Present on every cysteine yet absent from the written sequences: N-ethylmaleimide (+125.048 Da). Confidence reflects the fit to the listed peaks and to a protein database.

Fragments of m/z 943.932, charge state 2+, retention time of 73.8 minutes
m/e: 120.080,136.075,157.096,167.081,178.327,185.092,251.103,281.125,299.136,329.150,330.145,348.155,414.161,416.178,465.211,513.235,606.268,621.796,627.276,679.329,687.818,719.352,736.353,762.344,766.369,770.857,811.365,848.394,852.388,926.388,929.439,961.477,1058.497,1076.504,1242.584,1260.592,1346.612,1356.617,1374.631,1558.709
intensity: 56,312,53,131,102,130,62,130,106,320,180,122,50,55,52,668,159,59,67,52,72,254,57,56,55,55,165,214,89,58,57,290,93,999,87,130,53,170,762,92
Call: FYSHAIELDPSNPSYF
Confidence: 0.99
Alternative assignments: none
Modifications: none
Chemical formula: C89H119N19O27
Monoisotopic mass: 1885.8523 Da
Bonds covered: 9 of 15
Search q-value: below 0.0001
Observed mass: 1885.849 Da
Assignments:
| m/z | ion |
|---|---|
| 329.150 | y2 |
| 416.178 | y3 |
| 513.235 | y4 |
| 627.276 | y5 |
| 811.365 | y7 |
| 926.388 | y8 |
| 606.268 | b5 |
| 719.352 | b6 |
| 848.394 | b7 |
| 961.477 | b8 |
| 1076.504 | b9 |
| 1260.592 | b11 |
| 1374.631 | b12 |
| 687.818 | b12++ |
| 736.353 | b13++ |
| 1558.709 | b14 |
| 1058.497 | b9-H2O |
| 1242.584 | b11-H2O |
| 621.796 | b11-H2O++ |
| 1356.617 | b12-H2O |
| 770.857 | b14-H2O++ |
| 852.388 | b15-H2O++ |
| 157.096 | int PS-CO |
| 167.081 | int PS-H2O |
| 185.092 | int PS |
| 251.103 | int YS |
| 281.125 | int PSN-H2O |
| 299.136 | int PSN |
| 330.145 | int PSY-H2O |
| 348.155 | int PSY |
| 414.161 | int DPSN |
| 120.080 | F immonium |
| 136.075 | Y immonium |

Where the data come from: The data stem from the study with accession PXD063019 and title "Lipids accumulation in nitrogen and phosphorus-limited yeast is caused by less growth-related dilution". The study covers Yarrowia lipolytica and Rhodotorula toruloides. Experimental condition: strain: IFO0880; material: cells; method: label-free data-dependent acquisition, Orbitrap Fusion Lumos. Protein cleavage by trypsin. MS2 fragmentation method: HCD.